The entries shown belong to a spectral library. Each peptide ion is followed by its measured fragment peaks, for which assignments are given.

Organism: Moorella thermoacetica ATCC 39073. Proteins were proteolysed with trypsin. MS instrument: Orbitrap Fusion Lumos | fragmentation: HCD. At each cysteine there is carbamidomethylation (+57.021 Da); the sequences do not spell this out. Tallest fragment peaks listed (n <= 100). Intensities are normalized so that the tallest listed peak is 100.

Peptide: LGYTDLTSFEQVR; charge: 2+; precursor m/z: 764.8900
110.07 5
120.08 3 imm. F
129.10 6
136.08 82 imm. Y
143.12 5 a2
147.11 3
155.08 3
157.13 6
158.09 5 y1-NH3
171.11 7 b2
175.12 33 y1
178.24 16
183.11 9
185.13 4
185.16 11
186.09 3
193.10 7
200.14 5
213.16 5
215.14 4
216.10 12
221.09 5
223.11 4
228.14 7
237.13 5
242.15 3
247.11 4
265.12 8
270.18 11
274.19 17 y2
286.14 4
289.16 4
304.13 6 internal-GYT-H2O
313.23 5
318.15 6
322.14 6 internal-GYT
329.19 5
334.18 7 b3
345.23 5
351.17 3
368.14 5
379.16 5
387.21 4
393.23 14
399.23 3
402.25 3 y3
403.24 8
415.20 4
417.21 6 b4-H2O
435.23 5 b4
474.27 5
486.25 3
504.25 8 internal-FEQV
508.26 5
514.24 6
521.28 4
532.26 9
546.27 3
549.27 5
571.29 4
575.31 13
617.33 7
645.33 3 b6-H2O
662.35 4
679.34 13
688.40 12
747.39 4
748.35 4
755.42 4
757.41 3
816.47 4
823.41 3
849.42 4 y7-NH3
850.41 3
863.40 4
866.44 13 y7
867.42 100
873.48 10
960.52 10
962.51 6 y8-NH3
973.50 4
976.48 6
979.52 4 y8
980.51 36
992.44 6
993.46 4
1077.53 7 y9-NH3
1089.57 6
1093.57 5
1094.55 43 y9
1129.60 4
1177.59 3 y10-H2O
1178.58 6 y10-NH3
1194.62 4
1195.60 34 y10
1218.61 4
1358.65 4 y11
1415.69 8 y12
1438.69 5
1439.67 3
Estimated probability: 99%

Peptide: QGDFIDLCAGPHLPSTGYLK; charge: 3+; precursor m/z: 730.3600
110.07 28 imm. H
120.08 100 imm. F
129.10 37 y1-H2O
130.09 27 y1-NH3
136.08 64 imm. Y
141.07 10
141.10 9
143.12 12
147.11 38 y1
158.09 9 a2
159.09 14
168.08 10 b2-H2O
169.06 9 b2-NH3
169.10 10
169.13 25
171.15 11
172.12 9
173.13 13
175.12 38
178.25 57
185.17 10
186.09 13 b2
187.14 12
197.13 24
199.14 10
201.12 20 internal-ID-CO
211.14 9 internal-LP
215.14 19
217.14 20
226.12 9 internal-AGP
229.12 13 internal-ID
230.11 11
233.13 15
233.17 10 internal-FI-CO
235.11 9
242.15 11
243.13 14
245.13 10
260.20 21 y2
261.13 9
261.16 10 internal-FI
263.14 22
270.11 11
283.10 17 b3-H2O
284.09 22 b3-NH3
301.12 18 b3
311.17 9
359.16 9
389.15 12 internal-DLC
403.16 33
430.18 13 b4-H2O
431.15 22 b4-NH3
556.81 10 y10(2+)
585.32 10 y11(2+)
608.29 9
620.84 13 y12(2+)
633.29 18
636.30 10
647.29 20 b12-H2O(2+)
658.28 20 b6-H2O
700.85 23 y13(2+)
703.83 9 b13-H2O(2+)
724.36 33 prec-H2O(3+)
751.32 21
757.40 33 y14(2+)
765.42 100 y7
782.38 10
786.42 10
814.91 53 y15(2+)
830.47 11
831.47 16
836.41 13
843.39 10
864.40 28
868.45 9
871.45 32 y16(2+)
877.44 18
878.49 25
898.50 10
899.49 14
929.54 12
930.55 23
944.98 9 y17(2+)
977.49 10
1000.59 25
1001.59 47
1031.51 14
1052.54 9
1059.47 19 b10-H2O
1087.63 18
1088.62 24
1100.64 18
1103.58 10
1112.62 18 y10
1169.63 27 y11
1206.56 9
1221.52 13
1240.66 15 y12
1322.58 10
1369.63 9
Estimated probability: 99%

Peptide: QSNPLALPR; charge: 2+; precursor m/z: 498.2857
120.08 10
129.10 15
130.09 7
133.06 5
136.08 18
143.12 30
147.11 13
169.10 11
169.13 19
171.08 10
171.11 6
171.15 6
175.12 25 y1
178.24 7
183.15 11
184.07 16
185.09 6
185.17 10
186.12 5
197.09 11
197.13 9
198.09 12 b2-H2O
199.07 8 b2-NH3
200.14 10
201.12 8
202.08 6
211.14 6
213.09 7
213.16 7
214.12 38
216.10 9 b2
218.15 15
226.12 10
254.13 18
255.15 9 y2-NH3
257.12 25
270.11 30
271.15 17
272.17 17 y2
282.18 14
286.14 13
295.10 7
312.16 18
313.11 8 b3-NH3
314.17 6
327.20 6
328.19 7
330.14 6 b3
331.23 10
333.72 20 y6(2+)
338.18 58
363.69 7
371.23 34
373.71 12
381.25 10
383.23 7
385.13 7
385.26 17 y3
399.22 7
410.17 7 b4-NH3
411.22 19
426.20 18
426.53 10
430.30 7
440.87 10
441.21 8
453.21 11
456.29 40 y4
466.20 6
467.74 9
482.19 6
482.90 10
483.23 100
488.75 5
489.28 33 prec-H2O(2+)
524.31 6
545.33 28
568.24 21
569.24 24
569.38 19 y5
608.77 8
609.29 6
616.78 8
629.78 7
637.30 19
638.79 14
644.40 19
654.35 6
660.81 9
666.43 71 y6
667.30 18
668.31 34
726.38 6
741.45 35
752.33 45
780.49 24
781.39 38
867.51 11 y8
878.45 12
895.44 21
Estimated probability: 99%

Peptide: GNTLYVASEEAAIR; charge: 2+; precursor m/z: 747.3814
110.07 5
118.83 3
120.08 16
129.07 3
129.10 4
136.08 29 imm. Y
143.12 3
147.11 3
158.09 4 y1-NH3
167.08 4
169.13 4
173.09 3
175.12 24 y1
177.10 17
178.25 16
185.17 4
187.14 4
193.10 10
201.12 3
205.10 15
211.14 3
212.10 17
213.09 4
213.16 3
215.14 4
226.12 4
228.13 3
230.11 3
240.10 8
240.14 4
241.08 13
242.15 3
250.12 3
255.11 6 b3-H2O
258.11 7
261.16 3
262.12 25
273.12 10 b3
277.12 9
282.18 4
288.20 4 y2
295.15 5
323.14 3
352.12 3
368.19 4 b4-H2O
369.14 5
370.13 9
375.17 6
375.22 6
379.18 7
387.15 5
389.25 9
397.19 8
417.22 14
473.28 6
488.21 3
516.20 3
517.20 3
517.31 6
532.25 7
534.29 5
535.24 12
620.31 9
621.31 5
630.39 6
643.39 11
695.31 12
729.37 8
738.36 31
744.44 19
774.39 7
775.40 10 y7
791.39 5
831.47 37
846.43 21 y8
858.37 12
888.46 8
907.48 6
942.50 4
943.50 4
945.50 19 y9
960.51 34
961.50 11
963.47 3
970.52 4
972.41 17
994.53 9
1052.45 6
1069.47 100
1076.55 3
1107.58 23
1108.57 29 y10
1163.58 5
1218.61 5
1223.52 4
1236.62 27
1237.61 6
1268.61 3
1289.56 4
1365.66 3
Estimated probability: 99%

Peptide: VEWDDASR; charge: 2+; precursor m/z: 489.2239
110.07 7
120.08 48
129.10 42
130.07 5
130.09 14
136.08 20
143.12 5
147.11 26
155.08 7
157.13 10
158.09 8 y1-NH3
159.08 5
159.09 28 imm. W
170.06 5
173.13 7
175.12 44 y1
178.24 12
178.26 5
183.11 27
185.13 7
187.14 5
189.07 5
201.12 95 a2
204.14 6
211.11 6 b2-H2O
212.11 6
215.14 4
217.10 6
227.07 4
229.12 34 b2
240.14 4
244.17 12
245.13 9 y2-NH3
260.20 6
262.15 7 y2
263.10 21
270.12 6
271.18 5
283.14 4
288.14 15
288.20 5
294.18 7
326.13 4
328.13 11
333.19 29 y3
346.14 5
359.18 5
366.65 14 y6-NH3(2+)
374.23 5
375.22 6
391.23 25
392.24 28
400.99 5
401.22 4
405.13 7
419.00 15
425.15 10
428.13 8
443.16 6
443.23 5
448.22 35 y4
450.21 6
458.15 12
467.16 10
472.26 9
474.27 9
480.28 17
502.32 5
504.72 6
519.33 7
520.33 10
521.34 10
550.26 6
563.24 42 y5
569.27 7
600.34 11
604.83 5
611.26 5
630.36 15
632.27 8
641.27 12
648.37 7
659.28 5
660.33 4
667.78 7
668.86 8
676.79 15
677.30 9
732.30 4 y6-NH3
748.45 13
749.32 100 y6
749.45 16
793.42 12
825.44 5
860.36 8 y7-H2O
864.38 9
865.40 5
878.36 26 y7
880.46 11
882.48 8
Estimated probability: 90%